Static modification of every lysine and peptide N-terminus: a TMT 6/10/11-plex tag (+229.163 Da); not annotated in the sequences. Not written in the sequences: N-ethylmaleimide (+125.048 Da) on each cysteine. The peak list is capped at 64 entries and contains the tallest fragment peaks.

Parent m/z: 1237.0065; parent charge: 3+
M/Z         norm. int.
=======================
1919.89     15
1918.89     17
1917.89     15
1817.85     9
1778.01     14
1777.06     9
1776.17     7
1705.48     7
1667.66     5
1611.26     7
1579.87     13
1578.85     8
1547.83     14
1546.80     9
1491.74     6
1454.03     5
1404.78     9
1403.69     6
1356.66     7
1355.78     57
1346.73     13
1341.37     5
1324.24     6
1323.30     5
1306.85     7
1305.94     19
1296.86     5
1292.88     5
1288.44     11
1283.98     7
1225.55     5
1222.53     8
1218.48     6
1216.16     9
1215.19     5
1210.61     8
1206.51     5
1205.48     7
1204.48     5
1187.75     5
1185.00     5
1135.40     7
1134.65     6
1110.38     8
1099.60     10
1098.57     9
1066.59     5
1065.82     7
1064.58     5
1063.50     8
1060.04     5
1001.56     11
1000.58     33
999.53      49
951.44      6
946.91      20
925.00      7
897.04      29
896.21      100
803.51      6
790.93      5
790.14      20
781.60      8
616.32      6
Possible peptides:
1. AWEGN(+0.98)YLASKPDTPQTSGTFVPVANELK [85%]
Molecular formula: C160[13C]12H265N36[15N]3O51 | Calculated monoisotopic mass: 3707.9655 Da | Precursor error: +8.7 ppm | Share of listed intensity explained: 53% | Bond coverage: 13 of 27 | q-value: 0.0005 | Stretches of unproven order: A1-E3, G4-Y6, P11-D12, P14-S17, T19-F20, P22-V23, A24-K28
Assigned peaks: 896.21 is b12^2, 1355.78 is b21^2, 999.53 is y7, 1000.58 is y7 isotope, 946.91 is b13^2, 1305.94 is b20^2, 1918.89 is y16 isotope, 1917.89 is y16, 1346.73 is y10, 1579.87 is b10, 1098.57 is y8, 1222.53 is b9, 1135.40 is b8, 1205.48 is b9-NH3, 616.32 is b3, 803.51 is y5, 1403.69 is y11, 951.44 is b6, 1204.48 is b9-H2O, 1323.30 is y21^2, 1206.51 is b9-NH3 isotope

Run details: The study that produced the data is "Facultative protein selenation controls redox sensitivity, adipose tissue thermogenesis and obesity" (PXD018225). The sample originates from Mus musculus. Protein digestion was performed with trypsin. The mass spectrometer used was LTQ Orbitrap Velos, with CID as the fragmentation method. Fragment m/z values are accurate only to about 0.5.